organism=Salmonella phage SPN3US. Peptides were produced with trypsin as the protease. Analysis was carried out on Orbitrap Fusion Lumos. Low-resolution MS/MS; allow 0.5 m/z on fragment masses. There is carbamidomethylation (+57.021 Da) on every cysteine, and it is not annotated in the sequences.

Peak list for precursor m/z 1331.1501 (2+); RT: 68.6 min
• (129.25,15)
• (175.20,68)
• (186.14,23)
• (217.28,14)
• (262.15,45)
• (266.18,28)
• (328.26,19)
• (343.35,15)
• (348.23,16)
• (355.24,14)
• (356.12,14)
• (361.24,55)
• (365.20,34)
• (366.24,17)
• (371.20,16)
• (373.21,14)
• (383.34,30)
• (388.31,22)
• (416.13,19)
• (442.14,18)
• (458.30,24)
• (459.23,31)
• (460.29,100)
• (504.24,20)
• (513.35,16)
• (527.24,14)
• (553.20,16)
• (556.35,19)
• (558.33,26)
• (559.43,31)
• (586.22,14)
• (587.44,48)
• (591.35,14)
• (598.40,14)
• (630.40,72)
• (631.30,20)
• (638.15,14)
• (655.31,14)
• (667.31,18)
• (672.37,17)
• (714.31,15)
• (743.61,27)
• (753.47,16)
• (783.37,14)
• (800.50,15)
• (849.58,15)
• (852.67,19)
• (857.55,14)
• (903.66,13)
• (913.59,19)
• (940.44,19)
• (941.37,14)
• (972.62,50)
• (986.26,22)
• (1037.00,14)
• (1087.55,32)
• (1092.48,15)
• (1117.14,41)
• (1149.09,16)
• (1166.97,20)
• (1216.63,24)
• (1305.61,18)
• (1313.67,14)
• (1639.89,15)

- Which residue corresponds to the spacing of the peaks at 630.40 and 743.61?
  The spacing of 113.21 matches leucine or isoleucine (L/I), whose residue mass is 113.08.

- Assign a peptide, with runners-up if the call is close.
  AAGQMVNQGTPM(+15.99)SGVEDQTIAVVVSR (very high, 99%)

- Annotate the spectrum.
  y(1) at 175.20; y(2) at 262.15; y(3) at 361.24; y(4) at 460.29; y(5) at 559.43; y(6) at 630.40; y(7) at 743.61; y(9) at 972.62; y(10) at 1087.55; y(11) at 1216.63; y(16)(2+) at 852.67; b(4) at 328.26; b(5) at 459.23; b(6) at 558.33; b(7) at 672.37; b(8) at 800.50; b(9) at 857.55; b(5)-NH3 at 442.14; b(7)-NH3 at 655.31; b(8)-NH3 at 783.37; b(10)-H2O at 940.44; y(6) M+1 at 631.30